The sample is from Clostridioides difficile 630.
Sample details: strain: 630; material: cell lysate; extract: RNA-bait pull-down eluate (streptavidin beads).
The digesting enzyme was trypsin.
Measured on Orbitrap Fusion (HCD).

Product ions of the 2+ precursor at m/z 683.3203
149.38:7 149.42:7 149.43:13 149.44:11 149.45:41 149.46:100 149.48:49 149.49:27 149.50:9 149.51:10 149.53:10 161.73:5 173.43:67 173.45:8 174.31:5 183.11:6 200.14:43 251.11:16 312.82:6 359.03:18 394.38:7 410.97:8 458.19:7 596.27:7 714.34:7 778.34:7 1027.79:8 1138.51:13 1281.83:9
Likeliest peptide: NIDDIQASQM(ox)SK (confidence 90%)
Formula: C54H92N16O23S; Monoisotopic mass: 1364.6242 Da; Precursor mass error: +1.4 ppm; Share of listed intensity explained: 14%; Protein's organism: Clostridioides difficile; Stretches of unproven order: N1-I2, I5-A7, S8-K12
Annotation:
ion	m/z
y5	596.27
y10	1138.51
b4	458.19
y7-17	778.34
a2	200.14